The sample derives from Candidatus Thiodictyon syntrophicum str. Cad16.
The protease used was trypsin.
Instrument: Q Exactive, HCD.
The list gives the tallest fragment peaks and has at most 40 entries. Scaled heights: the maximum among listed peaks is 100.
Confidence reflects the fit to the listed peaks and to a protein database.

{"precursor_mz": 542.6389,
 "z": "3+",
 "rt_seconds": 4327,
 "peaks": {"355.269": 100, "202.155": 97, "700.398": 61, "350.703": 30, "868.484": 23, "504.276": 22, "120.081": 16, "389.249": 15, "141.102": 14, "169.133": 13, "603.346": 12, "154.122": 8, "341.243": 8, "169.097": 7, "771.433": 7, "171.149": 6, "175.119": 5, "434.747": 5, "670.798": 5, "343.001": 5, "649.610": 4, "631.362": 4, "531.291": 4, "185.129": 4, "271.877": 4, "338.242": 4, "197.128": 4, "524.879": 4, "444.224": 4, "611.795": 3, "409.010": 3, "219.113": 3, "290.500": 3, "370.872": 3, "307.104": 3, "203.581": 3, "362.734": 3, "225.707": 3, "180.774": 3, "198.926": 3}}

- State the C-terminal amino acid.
  That is arginine (R).

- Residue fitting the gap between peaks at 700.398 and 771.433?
  The spacing of 71.035 matches alanine (A), whose residue mass is 71.037.

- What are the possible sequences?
  1. FAQALVGAPAPVDLTR [very strong]

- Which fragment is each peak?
  120.081  imm. F
175.119  y1
219.113  b2
350.703  y6 2+
389.249  y3
434.747  y8 2+
504.276  y4
531.291  b5
603.346  y5
631.362  y13-H2O 2+
700.398  y6
771.433  y7
868.484  y8

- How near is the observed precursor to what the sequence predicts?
  Taking 542.6385 as the calculated m/z, the error equals +0.7 ppm.

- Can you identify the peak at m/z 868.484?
  The ion observed at m/z 868.484 is y8. It represents the last 8 residues (PAPVDLTR), charge 1+.

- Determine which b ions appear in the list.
  b2 and b5.